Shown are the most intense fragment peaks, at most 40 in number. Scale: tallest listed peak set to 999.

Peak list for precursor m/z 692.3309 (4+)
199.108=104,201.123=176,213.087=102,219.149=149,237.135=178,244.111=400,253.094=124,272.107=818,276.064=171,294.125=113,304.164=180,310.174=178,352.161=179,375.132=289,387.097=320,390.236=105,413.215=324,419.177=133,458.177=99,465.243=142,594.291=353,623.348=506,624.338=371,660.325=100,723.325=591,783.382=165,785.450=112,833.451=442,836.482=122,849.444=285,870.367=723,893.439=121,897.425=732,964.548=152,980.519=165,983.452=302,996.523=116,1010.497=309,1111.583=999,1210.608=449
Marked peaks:
* 201.123 = int VT
* 237.135 = b2
* 253.094 = int HD
* 276.064 = int C[+57.0215]D
* 352.161 = b3
* 375.132 = int C[+57.0215]DV
* 413.215 = y3
* 465.243 = b4
* 594.291 = b5
* 623.348 = y5
* 723.325 = b6
* 783.382 = y6
* 870.367 = b7
* 897.425 = y7
* 983.452 = b8
* 1010.497 = y8
* 1210.608 = y10
Interpretation: VHDLEEM[+15.9949]LAQC[+57.0215]DVVTINC[+57.0215]PLHEK - very high, 99%
Mods: oxidation on M7, carbamidomethylation on C11 and carbamidomethylation on C18 | Elemental formula: C116H188N32O40S3 | Precursor error: +4.4 ppm | Share of listed intensity explained: 50% | Bond coverage: 13 of 22 | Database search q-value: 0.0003 | Protein match: Formate dehydrogenase (SMACR_02657, A0A8S9A2M9) | Protein positions: 286-308 | Organism: Sordaria macrospora

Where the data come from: Species of origin: Sordaria macrospora. Sample conditions: genotype: wild type; medium: SWG medium. The digesting enzyme was trypsin. Tandem mass spectra were obtained on Q Exactive HF by means of HCD fragmentation.